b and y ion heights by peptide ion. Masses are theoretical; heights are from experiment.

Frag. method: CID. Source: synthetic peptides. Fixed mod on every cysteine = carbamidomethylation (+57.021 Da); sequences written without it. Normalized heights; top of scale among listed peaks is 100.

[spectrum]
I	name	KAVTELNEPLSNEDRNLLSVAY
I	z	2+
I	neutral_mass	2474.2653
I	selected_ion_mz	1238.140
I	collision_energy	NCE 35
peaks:
(529.298,4) b5
(642.382,6) b6
(665.387,1) y6
(756.425,5) b7
(848.929,1) b15++
(885.468,26) b8
(905.950,2) b16++
(917.453,2) y16++
(935.531,30) y8
(962.492,12) b17++
(982.520,2) b9
(1019.034,57) b18++
(1038.516,7) y18++
(1050.558,9) y9
(1062.550,25) b19++
(1089.040,7) y19++
(1095.604,9) b10
(1112.084,97) b20++
(1138.574,29) y20++
(1147.603,100) b21++
(1179.600,4) y10
(1182.636,4) b11
(1293.643,6) y11
(1296.679,3) b12
(1380.675,12) y12
(1425.722,4) b13
(1493.759,2) y13
(1540.749,14) b14
(1590.812,48) y14
(1696.850,2) b15
(1719.855,8) y15
(1810.893,2) b16
(1833.898,9) y16
(1923.977,2) b17
(1946.982,6) y17

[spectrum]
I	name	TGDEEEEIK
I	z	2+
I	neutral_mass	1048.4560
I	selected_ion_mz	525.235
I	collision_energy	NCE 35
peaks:
(159.076,12) b2
(260.197,30) y2
(274.103,28) b3
(389.239,16) y3
(403.146,19) b4
(446.201,14) y7++
(474.711,9) y8++
(518.282,35) y4
(532.189,5) b5
(647.325,63) y5
(661.231,12) b6
(776.367,65) y6
(790.274,26) b7
(891.394,100) y7
(903.358,42) b8
(948.416,37) y8

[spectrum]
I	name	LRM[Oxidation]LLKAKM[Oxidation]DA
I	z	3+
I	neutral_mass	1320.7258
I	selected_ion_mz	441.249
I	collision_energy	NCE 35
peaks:
(340.176,25) y6++
(396.718,100) y7++
(421.768,25) b7++
(485.815,38) b8++
(530.312,50) b4
(551.249,50) y5
(559.333,12) b9++
(604.828,100) y10++
(616.846,25) b10++
(643.396,38) b5
(679.344,25) y6